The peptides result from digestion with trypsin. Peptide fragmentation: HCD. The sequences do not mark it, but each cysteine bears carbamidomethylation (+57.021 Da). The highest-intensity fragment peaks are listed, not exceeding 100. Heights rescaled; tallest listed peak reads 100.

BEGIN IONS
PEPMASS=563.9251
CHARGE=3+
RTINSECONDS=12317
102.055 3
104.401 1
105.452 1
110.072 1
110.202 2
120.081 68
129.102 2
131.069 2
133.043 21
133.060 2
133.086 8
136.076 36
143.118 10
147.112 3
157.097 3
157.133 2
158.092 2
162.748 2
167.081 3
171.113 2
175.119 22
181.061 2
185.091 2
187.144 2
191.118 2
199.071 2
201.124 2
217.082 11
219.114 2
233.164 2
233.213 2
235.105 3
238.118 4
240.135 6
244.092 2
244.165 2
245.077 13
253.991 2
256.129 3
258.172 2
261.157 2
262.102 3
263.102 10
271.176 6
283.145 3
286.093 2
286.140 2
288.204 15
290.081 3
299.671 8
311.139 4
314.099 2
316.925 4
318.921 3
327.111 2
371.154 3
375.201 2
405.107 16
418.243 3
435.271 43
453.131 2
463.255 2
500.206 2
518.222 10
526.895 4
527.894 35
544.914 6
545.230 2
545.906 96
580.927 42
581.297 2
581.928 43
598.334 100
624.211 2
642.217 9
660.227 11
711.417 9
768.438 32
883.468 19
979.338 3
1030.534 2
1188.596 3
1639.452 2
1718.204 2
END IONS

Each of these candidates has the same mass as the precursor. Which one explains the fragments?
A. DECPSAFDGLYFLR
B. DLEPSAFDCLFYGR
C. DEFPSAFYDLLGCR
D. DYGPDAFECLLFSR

DECPSAFDGLYFLR, option A.

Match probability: 99%
Peak labels:
- 102.055: imm. E
- 120.081: imm. F
- 133.043: imm. C(cam)
- 136.076: imm. Y
- 143.118: internal-GL-CO
- 157.097: internal-PS-CO
- 158.092: y1-NH3
- 167.081: internal-PS-H2O
- 171.113: internal-GL
- 175.119: y1
- 185.091: internal-PS
- 191.118: internal-AF-CO
- 217.082: a2
- 219.114: internal-AF
- 233.164: internal-FL-CO
- 235.105: internal-FD-CO
- 238.118: internal-PSA-H2O
- 245.077: b2
- 256.129: internal-PSA
- 261.157: internal-FL
- 263.102: internal-FD
- 271.176: y2-NH3
- 283.145: internal-YF-CO
- 286.140: internal-DGL
- 288.204: y2
- 290.081: internal-EC
- 299.671: y4^2+
- 311.139: internal-YF
- 405.107: b3
- 418.243: y3-NH3
- 435.271: y3
- 518.222: internal-PSAFD
- 598.334: y4
- 642.217: b6-H2O
- 660.227: b6
- 711.417: y5
- 768.438: y6
- 883.468: y7
- 979.338: b9
- 1030.534: y8
- 1188.596: y10